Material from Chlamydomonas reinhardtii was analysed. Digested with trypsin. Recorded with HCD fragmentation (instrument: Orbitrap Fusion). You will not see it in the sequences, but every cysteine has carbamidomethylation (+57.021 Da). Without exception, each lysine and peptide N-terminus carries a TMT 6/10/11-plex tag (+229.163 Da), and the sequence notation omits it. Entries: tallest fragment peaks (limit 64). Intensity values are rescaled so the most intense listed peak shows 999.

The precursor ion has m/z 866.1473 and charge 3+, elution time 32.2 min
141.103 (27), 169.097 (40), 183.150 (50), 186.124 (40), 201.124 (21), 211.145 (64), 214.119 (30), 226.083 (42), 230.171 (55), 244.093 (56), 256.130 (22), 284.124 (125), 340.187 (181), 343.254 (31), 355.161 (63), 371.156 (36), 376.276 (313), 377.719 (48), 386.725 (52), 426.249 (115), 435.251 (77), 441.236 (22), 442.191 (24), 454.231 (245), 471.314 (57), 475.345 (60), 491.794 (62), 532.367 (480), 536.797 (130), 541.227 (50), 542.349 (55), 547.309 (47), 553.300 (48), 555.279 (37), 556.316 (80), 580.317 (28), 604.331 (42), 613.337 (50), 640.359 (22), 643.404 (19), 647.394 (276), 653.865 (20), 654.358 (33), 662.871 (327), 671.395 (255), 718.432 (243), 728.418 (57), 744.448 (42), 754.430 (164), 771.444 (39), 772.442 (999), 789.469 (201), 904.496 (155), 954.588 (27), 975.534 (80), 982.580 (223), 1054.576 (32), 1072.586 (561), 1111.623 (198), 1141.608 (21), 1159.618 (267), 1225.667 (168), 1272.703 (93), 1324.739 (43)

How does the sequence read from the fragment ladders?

For precursor m/z 866.1473 and charge 3+: neutral mass 2595.420 Da.

y series, C-terminal end first, starting from the mass of water plus a proton (19.018):
y1 376.276: +357.258 = K(+229.16)
y2 475.345: +99.069 = V
y3 532.367: +57.022 = G
y4 647.394: +115.027 = D
y5 718.432: +71.038 = A
y6 789.469: +71.037 = A
y7 904.496: +115.027 = D
y8 975.534: +71.038 = A
y9 1072.586: +97.052 = P
y10 1159.618: +87.032 = S
y11 1272.703: +113.085 = L/I
Beyond the last y ion, up to the whole peptide (MH+): 1323.72 = an unresolved gap

Reading the b ions from the N-terminus, with a proton (1.007) as the start:
b1 343.254: +342.247 = L/I with the terminal +229.16
b2 471.314: +128.060 = Q
b3 542.349: +71.035 = A
b4 671.395: +129.046 = E
b5 772.442: +101.047 = T
b7 982.580: +210.138 = maybe L/I + P; order not shown
b8 1111.623: +129.043 = E
b9 1225.667: +114.044 = N
b10 1324.739: +99.072 = V

The steps fix LQAET[210.138 Da]ENVLSPADAADGVK, where a mass stands for residues that they leave open. Mass does not tell L from I, so L stands for either.

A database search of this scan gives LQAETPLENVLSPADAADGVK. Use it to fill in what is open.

Gap 210.138 -> PL (210.137)
Calculated mass 2595.416 Da; observed 2595.420 Da.

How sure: 99%
Interpreted peaks:
m/z 376.276: y_1
m/z 475.345: y_2
m/z 532.367: y_3
m/z 647.394: y_4
m/z 718.432: y_5
m/z 789.469: y_6
m/z 904.496: y_7
m/z 975.534: y_8
m/z 1072.586: y_9
m/z 536.797: y_9(2+)
m/z 1159.618: y_10
m/z 580.317: y_10(2+)
m/z 1272.703: y_11
m/z 343.254: b_1
m/z 471.314: b_2
m/z 542.349: b_3
m/z 671.395: b_4
m/z 772.442: b_5
m/z 982.580: b_7
m/z 1111.623: b_8
m/z 1225.667: b_9
m/z 1324.739: b_10
m/z 386.725: y_6-17(2+)
m/z 1054.576: y_9-18
m/z 1141.608: y_10-18
m/z 754.430: b_5-18
m/z 744.448: a_5
m/z 954.588: a_7
m/z 141.103: internal PA-28
m/z 169.097: internal PA
m/z 183.150: internal PL-28
m/z 186.124: internal NV-28
m/z 201.124: internal LS
m/z 211.145: internal PL
m/z 214.119: internal NV
m/z 226.083: internal EN-18
m/z 244.093: internal EN
m/z 256.130: internal SPA
m/z 284.124: internal PAD
m/z 340.187: internal PLE
m/z 355.161: internal PADA
m/z 371.156: internal SPAD
m/z 441.236: internal ETPL
m/z 454.231: internal PLEN
m/z 541.227: internal PADAAD
m/z 553.300: internal PLENV
m/z 230.171: whole tag